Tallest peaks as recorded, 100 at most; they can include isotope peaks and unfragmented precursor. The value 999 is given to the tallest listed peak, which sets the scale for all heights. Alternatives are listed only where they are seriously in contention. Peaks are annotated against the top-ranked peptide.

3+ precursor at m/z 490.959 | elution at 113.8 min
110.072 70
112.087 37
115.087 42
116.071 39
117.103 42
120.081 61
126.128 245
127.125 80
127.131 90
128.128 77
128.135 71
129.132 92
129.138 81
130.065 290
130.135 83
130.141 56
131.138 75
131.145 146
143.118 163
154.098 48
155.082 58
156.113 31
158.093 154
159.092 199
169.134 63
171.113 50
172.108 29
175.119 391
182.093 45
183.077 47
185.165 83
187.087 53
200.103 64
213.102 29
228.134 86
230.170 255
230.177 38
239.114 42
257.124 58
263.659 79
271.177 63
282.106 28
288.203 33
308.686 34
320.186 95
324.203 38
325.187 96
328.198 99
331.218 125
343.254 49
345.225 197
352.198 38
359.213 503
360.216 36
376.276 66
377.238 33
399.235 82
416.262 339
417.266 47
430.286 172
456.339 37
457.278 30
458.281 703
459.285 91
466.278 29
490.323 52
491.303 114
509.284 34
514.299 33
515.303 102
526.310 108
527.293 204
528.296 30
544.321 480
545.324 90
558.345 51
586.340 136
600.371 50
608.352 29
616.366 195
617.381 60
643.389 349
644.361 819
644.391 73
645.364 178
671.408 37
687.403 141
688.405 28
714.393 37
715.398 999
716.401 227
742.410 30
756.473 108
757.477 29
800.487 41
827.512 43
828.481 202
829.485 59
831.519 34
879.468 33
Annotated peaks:
y1+	175.119
y2+	288.203
y3+	345.225
y4+	416.262
y5+	544.321
y6+	643.389
y7+	756.473
y8+	827.512
b1+	359.213
b2+	458.281
b3+	644.361
b4+	715.398
b5+	828.481
y1-NH3+	158.093
y2-NH3+	271.177
y3-NH3+	328.198
y4-NH3+	399.235
y5-NH3+	527.293
a1+	331.218
a2+	430.286
a3+	616.366
a4+	687.403
a5+	800.487
int GI-CO	143.118
int GI	171.113
int QA-CO	172.108
int QA	200.103
int VQ	228.134
int QAG	257.124
imm(R-NH3)	112.087
imm(W)	159.092
cleaved tag	230.170
tag reporter	126.128
tag reporter	127.125
tag reporter	127.131
tag reporter	128.128
tag reporter	128.135
tag reporter	129.132
tag reporter	129.138
tag reporter	130.135
tag reporter	130.141
tag reporter	131.138
tag reporter	131.145
b1+ 13C	360.216
y4+ 13C	417.266
b2+ 13C	459.285
y5-NH3+ 13C	528.296
y5+ 13C	545.324
y6+ 13C	644.391
b3+ 13C	645.364
a4+ 13C	688.405
b4+ 13C	716.401
y7+ 13C	757.477
b5+ 13C	829.485
Best hit: (+229.16)-EVWALVQAGIR (0.99)
Elemental formula: C65[13C]4H112N17[15N]O17 | Cleavages seen: 10 of 10 | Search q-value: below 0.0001 | Neutral mass: 1469.855 Da | Stretches of unproven order: none

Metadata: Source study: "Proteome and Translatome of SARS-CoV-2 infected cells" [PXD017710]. Source species: Homo sapiens. Conditions of this sample: run type: fraction series; material: cells; fraction: 7. Proteins were subjected to digestion with trypsin. Instrument: Q Exactive HF, HCD.